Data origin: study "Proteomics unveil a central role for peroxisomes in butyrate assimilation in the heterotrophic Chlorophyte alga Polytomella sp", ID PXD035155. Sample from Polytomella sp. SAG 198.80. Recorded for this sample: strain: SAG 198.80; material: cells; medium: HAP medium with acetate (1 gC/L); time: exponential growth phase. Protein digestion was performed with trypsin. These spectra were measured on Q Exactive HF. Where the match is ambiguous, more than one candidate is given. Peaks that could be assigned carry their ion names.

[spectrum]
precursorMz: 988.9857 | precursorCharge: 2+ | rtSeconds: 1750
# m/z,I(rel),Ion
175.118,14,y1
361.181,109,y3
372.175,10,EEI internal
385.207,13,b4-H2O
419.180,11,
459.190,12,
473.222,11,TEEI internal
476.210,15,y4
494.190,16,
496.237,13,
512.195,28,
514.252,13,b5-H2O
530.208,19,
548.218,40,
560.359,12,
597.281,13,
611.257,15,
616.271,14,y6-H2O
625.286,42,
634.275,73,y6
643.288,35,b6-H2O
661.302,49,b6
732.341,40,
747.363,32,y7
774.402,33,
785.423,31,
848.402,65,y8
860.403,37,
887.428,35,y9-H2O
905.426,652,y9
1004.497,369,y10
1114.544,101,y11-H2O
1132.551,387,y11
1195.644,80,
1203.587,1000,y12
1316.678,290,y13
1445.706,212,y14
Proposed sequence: ISTTEEIAQVGTISAN[Deamidated]GER, probability 0.99
Modifications: deamidation on N16
Monoisotopic mass: 1975.9698 Da
Share of listed intensity explained: 89%
Cleavages seen: 12 of 18
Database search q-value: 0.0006